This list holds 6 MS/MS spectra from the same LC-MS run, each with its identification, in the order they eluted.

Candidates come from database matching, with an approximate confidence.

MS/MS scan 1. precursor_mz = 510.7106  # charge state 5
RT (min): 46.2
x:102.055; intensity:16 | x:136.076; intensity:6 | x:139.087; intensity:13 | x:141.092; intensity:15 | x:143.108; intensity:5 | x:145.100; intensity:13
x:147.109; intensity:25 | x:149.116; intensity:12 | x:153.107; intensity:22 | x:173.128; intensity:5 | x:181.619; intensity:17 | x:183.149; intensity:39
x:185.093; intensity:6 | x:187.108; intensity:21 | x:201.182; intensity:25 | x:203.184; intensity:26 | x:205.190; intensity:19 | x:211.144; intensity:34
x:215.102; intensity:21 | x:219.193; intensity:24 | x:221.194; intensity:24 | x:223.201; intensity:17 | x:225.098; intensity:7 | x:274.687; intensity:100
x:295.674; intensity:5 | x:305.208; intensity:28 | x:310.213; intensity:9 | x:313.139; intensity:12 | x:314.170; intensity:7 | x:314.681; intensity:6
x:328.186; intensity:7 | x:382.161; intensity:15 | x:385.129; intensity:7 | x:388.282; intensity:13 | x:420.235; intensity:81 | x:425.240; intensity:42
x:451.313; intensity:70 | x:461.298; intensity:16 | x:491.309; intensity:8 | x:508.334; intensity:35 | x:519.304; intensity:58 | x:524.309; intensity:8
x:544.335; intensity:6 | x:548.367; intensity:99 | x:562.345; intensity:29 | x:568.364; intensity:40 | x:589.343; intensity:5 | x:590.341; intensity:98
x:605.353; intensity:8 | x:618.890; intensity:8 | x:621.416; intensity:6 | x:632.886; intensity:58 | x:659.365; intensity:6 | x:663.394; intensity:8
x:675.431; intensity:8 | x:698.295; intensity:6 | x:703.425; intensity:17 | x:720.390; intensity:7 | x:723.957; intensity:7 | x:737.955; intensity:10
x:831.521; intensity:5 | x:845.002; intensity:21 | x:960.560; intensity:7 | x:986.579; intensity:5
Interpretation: (itraq8)-DVAIK(itraq8)EPLVDVVDPK(itraq8) [high, 99%]
Peak assignments:
- 451.313: y1 +K(itraq8)
- 548.367: y2 +P
- 274.687: y2++
- 663.394: y3 +D
- 420.235: b1 +(itraq8)-D
- 519.304: b2 +V
- 590.341: b3 +A
- 703.425: b4 +I
- 568.364: b5++ +K(itraq8)
- 632.886: b6++ +E
- 737.955: b8++ +PL
- 845.002: b10++ +VD
- 491.309: a2
- 562.345: a3
- 675.431: a4
- 183.149: int(PL-CO)
- 187.108: int(VD-CO)
- 211.144: int(PL)
- 215.102: int(VD)
- 310.213: int(PLV)
- 314.170: int(VDV)
- 328.186: int(LVD)
- 102.055: E immonium
- 305.208: tag ion

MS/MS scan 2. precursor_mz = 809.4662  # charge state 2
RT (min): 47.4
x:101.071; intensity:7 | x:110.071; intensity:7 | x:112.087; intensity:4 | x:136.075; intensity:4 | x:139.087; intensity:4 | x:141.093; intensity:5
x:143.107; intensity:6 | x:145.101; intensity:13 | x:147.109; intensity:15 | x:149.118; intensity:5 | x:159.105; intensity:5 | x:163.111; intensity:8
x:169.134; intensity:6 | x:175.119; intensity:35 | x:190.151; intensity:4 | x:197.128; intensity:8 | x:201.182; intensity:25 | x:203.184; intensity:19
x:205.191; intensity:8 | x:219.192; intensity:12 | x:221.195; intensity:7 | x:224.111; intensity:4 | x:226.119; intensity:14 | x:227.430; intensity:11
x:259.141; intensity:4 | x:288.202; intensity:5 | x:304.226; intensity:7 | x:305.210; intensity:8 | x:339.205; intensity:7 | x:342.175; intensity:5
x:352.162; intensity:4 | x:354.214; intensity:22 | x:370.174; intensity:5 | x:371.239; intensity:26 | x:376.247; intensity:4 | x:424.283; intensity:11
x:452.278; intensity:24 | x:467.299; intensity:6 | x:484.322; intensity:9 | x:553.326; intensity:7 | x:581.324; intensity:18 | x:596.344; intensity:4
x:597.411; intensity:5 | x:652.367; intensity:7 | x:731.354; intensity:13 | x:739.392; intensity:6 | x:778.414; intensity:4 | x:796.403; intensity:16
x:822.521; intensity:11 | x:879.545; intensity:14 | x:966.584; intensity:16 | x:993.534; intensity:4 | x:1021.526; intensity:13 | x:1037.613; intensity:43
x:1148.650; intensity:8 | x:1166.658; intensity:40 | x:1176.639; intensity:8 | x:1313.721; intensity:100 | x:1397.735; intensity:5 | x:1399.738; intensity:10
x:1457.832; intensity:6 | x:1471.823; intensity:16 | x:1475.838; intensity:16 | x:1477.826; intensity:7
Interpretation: (itraq8)-FEASGPQLLPVR [high, 99%]
Peak assignments:
- 175.119: y1 +R
- 371.239: y3 +PV
- 484.322: y4 +L
- 597.411: y5 +L
- 822.521: y7 +PQ
- 879.545: y8 +G
- 966.584: y9 +S
- 1037.613: y10 +A
- 1166.658: y11 +E
- 452.278: b1 +(itraq8)-F
- 581.324: b2 +E
- 652.367: b3 +A
- 739.392: b4 +S
- 796.403: b5 +G
- 1021.526: b7 +PQ
- 354.214: y3-NH3
- 467.299: y4-NH3
- 1148.650: y11-H2O
- 778.414: b5-H2O
- 424.283: a1
- 553.326: a2
- 993.534: a7
- 169.134: int(PV-CO)
- 197.128: int(PV)
- 226.119: int(PQ)
- 339.205: int(PQL)
- 370.174: int(SGPQ)
- 101.071: Q immonium
- 112.087: R-NH3 immonium

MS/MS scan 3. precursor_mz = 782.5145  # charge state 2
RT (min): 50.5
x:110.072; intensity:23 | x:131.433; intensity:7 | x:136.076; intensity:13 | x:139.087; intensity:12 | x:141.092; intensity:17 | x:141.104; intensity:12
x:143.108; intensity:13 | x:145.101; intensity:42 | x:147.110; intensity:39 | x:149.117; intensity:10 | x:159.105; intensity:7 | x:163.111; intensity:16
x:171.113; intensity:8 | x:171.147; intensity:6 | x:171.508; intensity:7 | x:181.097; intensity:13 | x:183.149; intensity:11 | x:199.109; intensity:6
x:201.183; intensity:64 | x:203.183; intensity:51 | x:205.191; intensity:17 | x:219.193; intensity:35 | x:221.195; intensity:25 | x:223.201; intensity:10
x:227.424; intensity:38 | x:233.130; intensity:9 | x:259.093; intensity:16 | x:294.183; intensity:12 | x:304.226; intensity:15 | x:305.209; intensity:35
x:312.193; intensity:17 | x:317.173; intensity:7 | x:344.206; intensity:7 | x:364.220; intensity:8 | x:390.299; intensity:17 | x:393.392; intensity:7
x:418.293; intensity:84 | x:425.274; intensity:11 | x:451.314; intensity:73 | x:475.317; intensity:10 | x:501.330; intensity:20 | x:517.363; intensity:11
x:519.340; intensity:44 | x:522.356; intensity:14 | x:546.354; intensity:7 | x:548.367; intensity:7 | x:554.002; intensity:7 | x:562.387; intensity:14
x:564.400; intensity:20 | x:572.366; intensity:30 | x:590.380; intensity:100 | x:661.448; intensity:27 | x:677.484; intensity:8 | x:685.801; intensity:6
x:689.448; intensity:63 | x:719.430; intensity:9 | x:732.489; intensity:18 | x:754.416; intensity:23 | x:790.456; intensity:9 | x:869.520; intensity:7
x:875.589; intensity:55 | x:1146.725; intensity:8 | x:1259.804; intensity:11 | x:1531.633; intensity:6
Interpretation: (itraq8)-LTAVPTLLK(itraq8) [high, 99%]
Peak assignments:
- 451.314: y1 +K(itraq8)
- 564.400: y2 +L
- 677.484: y3 +L
- 875.589: y5 +PT
- 1146.725: y8 +TAV
- 418.293: b1 +(itraq8)-L
- 519.340: b2 +T
- 590.380: b3 +A
- 689.448: b4 +V
- 501.330: b2-H2O
- 572.366: b3-H2O
- 390.299: a1
- 562.387: a3
- 661.448: a4
- 312.193: int(PTL)
- 425.274: int(PTLL)
- 305.209: tag ion

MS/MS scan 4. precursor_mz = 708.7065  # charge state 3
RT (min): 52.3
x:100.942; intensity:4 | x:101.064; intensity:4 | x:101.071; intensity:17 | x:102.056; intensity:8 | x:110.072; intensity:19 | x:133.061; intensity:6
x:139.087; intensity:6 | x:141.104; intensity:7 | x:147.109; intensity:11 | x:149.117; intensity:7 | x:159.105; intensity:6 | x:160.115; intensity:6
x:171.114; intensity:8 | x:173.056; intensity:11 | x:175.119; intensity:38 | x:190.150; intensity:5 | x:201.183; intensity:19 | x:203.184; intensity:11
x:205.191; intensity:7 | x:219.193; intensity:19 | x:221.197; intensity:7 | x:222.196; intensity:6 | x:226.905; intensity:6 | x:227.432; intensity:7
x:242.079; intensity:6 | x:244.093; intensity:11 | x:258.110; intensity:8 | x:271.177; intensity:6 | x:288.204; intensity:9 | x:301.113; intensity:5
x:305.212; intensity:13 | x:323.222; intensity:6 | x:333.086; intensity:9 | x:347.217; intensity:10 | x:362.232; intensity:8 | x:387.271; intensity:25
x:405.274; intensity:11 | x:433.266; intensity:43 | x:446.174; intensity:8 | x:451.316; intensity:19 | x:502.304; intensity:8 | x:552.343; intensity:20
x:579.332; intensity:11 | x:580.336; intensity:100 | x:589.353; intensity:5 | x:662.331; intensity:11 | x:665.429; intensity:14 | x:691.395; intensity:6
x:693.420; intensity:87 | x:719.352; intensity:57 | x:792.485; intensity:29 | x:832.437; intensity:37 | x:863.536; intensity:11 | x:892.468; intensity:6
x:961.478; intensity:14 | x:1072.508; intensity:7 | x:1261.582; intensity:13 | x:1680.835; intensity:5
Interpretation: (itraq8)-GAFLVAGDQELGC(cam)DVLR [high, 99%]
Peak assignments:
- 175.119: y1 +R
- 288.204: y2 +L
- 387.271: y3 +V
- 502.304: y4 +D
- 662.331: y5 +C(cam)
- 719.352: y6 +G
- 832.437: y7 +L
- 961.478: y8 +E
- 1261.582: y11 +GDQ
- 362.232: b1 +(itraq8)-G
- 433.266: b2 +A
- 580.336: b3 +F
- 693.420: b4 +L
- 792.485: b5 +V
- 863.536: b6 +A
- 271.177: y2-NH3
- 1072.508: y9-NH3
- 405.274: a2
- 552.343: a3
- 665.429: a4
- 171.114: int(VA)
- 173.056: int(GD)
- 244.093: int(DQ)
- 258.110: int(QE)
- 301.113: int(GDQ)
- 333.086: int(GC(cam)D)
- 101.071: Q immonium
- 102.056: E immonium
- 305.212: tag ion

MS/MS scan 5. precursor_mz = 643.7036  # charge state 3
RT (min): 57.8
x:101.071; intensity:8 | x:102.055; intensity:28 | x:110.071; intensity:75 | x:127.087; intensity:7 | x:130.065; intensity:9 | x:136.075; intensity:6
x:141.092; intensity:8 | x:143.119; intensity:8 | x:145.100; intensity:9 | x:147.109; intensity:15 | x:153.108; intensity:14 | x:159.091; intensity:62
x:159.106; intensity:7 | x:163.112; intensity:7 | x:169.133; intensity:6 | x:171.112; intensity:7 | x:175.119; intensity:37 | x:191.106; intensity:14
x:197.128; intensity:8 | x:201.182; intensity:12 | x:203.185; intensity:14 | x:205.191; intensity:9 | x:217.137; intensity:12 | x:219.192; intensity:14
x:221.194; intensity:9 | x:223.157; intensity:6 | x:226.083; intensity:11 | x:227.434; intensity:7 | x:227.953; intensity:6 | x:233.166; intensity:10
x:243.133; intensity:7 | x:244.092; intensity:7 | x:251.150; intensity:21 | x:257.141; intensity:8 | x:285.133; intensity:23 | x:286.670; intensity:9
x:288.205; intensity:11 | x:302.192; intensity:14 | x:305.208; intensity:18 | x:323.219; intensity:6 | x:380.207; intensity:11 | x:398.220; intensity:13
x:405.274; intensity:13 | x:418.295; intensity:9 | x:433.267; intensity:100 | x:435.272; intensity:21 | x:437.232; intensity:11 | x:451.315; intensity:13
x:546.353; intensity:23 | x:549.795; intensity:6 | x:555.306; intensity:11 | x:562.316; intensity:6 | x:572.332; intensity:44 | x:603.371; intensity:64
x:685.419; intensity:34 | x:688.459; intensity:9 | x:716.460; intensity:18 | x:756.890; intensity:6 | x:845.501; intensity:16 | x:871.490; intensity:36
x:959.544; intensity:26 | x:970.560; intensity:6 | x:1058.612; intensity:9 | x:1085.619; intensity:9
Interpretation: (itraq8)-QIGLENVWLHFIR [high, 99%]
Peak assignments:
- 175.119: y1 +R
- 288.205: y2 +I
- 435.272: y3 +F
- 572.332: y4 +H
- 286.670: y4++
- 685.419: y5 +L
- 871.490: y6 +W
- 970.560: y7 +V
- 433.267: b1 +(itraq8)-Q
- 546.353: b2 +I
- 603.371: b3 +G
- 716.460: b4 +L
- 845.501: b5 +E
- 959.544: b6 +N
- 1058.612: b7 +V
- 555.306: y4-NH3
- 405.274: a1
- 688.459: a4
- 143.119: int(IG-CO)
- 171.112: int(IG)
- 223.157: int(LH-CO)
- 226.083: int(EN-H2O)
- 243.133: int(LE)
- 244.092: int(EN)
- 251.150: int(LH)
- 257.141: int(HF-CO)
- 285.133: int(HF)
- 398.220: int(LHF)
- 437.232: int(WLH)
- 101.071: Q immonium
- 102.055: E immonium
- 110.071: H immonium
- 159.091: W immonium

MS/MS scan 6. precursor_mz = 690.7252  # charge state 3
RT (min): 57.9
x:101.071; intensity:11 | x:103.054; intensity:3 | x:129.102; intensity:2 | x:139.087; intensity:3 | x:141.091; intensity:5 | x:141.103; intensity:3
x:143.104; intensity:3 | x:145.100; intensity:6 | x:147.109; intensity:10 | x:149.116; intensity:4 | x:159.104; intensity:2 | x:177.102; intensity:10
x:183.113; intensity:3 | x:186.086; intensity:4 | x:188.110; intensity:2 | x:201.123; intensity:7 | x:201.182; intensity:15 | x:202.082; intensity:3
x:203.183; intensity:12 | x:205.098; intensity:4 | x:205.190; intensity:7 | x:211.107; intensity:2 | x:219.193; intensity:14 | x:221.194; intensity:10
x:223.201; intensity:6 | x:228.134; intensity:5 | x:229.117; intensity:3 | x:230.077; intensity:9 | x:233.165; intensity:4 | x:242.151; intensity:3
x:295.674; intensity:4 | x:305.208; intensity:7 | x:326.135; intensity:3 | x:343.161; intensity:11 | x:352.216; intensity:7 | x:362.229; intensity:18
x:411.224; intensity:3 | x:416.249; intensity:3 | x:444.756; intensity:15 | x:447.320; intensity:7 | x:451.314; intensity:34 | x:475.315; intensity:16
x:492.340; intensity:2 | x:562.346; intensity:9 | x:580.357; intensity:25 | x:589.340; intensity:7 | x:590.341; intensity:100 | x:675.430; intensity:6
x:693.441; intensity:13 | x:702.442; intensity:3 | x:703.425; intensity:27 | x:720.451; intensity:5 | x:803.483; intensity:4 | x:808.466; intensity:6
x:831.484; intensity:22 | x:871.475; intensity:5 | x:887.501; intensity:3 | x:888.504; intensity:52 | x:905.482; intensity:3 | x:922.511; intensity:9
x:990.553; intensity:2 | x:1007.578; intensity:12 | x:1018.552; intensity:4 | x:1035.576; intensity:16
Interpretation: (itraq8)-GLDLQGFLNDLEK(itraq8) [high, 99%]
Peak assignments:
- 451.314: y1 +K(itraq8)
- 580.357: y2 +E
- 693.441: y3 +L
- 808.466: y4 +D
- 922.511: y5 +N
- 362.229: b1 +(itraq8)-G
- 475.315: b2 +L
- 590.341: b3 +D
- 703.425: b4 +L
- 831.484: b5 +Q
- 888.504: b6 +G
- 1035.576: b7 +F
- 675.430: y3-H2O
- 905.482: y5-NH3
- 871.475: b6-NH3
- 1018.552: b7-NH3
- 447.320: a2
- 562.346: a3
- 803.483: a5
- 1007.578: a7
- 177.102: int(GF-CO)
- 186.086: int(QG)
- 201.123: int(LD-CO)
- 202.082: int(ND-CO)
- 205.098: int(GF)
- 228.134: int(LN)
- 229.117: int(LD)
- 230.077: int(ND)
- 242.151: int(LQ)
- 343.161: int(LND)
- 101.071: Q immonium
- 305.208: tag ion

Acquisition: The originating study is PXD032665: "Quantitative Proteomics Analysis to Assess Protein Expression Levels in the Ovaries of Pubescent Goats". Origin (species): Capra hircus. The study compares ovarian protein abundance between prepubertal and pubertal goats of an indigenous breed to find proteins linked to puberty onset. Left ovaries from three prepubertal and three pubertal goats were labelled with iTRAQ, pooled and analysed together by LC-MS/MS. Conditions of this sample: strain: Anhui white goat; material: ovary; itraq mix: prepubertal and pubertal ovaries. The peptides come from proteins digested with trypsin. The mass spectrometer used for acquisition was Q Exactive HF.